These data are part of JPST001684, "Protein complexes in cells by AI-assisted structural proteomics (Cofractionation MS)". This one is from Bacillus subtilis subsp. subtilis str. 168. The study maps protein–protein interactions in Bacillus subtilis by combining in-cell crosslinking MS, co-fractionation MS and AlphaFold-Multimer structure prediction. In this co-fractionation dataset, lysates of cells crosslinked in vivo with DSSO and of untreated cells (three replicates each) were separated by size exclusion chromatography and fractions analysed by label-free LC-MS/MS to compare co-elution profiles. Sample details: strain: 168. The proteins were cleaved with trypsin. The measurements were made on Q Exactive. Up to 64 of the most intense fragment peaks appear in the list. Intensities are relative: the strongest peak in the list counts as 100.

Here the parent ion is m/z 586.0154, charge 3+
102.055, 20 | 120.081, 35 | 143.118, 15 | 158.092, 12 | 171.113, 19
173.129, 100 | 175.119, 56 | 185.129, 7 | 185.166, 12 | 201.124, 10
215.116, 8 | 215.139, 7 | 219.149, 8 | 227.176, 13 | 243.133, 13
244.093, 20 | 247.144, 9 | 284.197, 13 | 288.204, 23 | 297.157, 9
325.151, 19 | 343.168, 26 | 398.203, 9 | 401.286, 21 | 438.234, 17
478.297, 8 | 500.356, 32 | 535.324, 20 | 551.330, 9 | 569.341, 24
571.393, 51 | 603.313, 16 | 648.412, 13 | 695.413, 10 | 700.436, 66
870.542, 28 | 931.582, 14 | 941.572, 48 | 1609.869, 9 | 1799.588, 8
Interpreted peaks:
175.119 → y1+ +R
288.204 → y2+ +L
401.286 → y3+ +L
500.356 → y4+ +V
571.393 → y5+ +A
700.436 → y6+ +E
870.542 → y8+ +GL
941.572 → y9+ +A
244.093 → b2+ +EN
603.313 → b5+ +VLF
158.092 → y1-NH3+
325.151 → b3-H2O+
438.234 → b4-H2O+
102.055 → a1+
143.118 → internal-GL-CO
171.113 → internal-GL
185.129 → internal-LA
215.139 → internal-LE-CO
219.149 → internal-FV-CO
227.176 → internal-LL
243.133 → internal-LE
247.144 → internal-FV
284.197 → internal-VLA
120.081 → immonium F
Potential peptides:
#1 ENVLFVLAGLEAVLLR | 99%
Mods: none
Formula: C82H138N20O22
Error: -2.9 ppm
Explained intensity: 66%
Bonds covered: 10 of 15
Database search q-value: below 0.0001
From protein: (S)-ureidoglycine--glyoxylate transaminase (pucG, O32148)
Observed mass: 1755.024 Da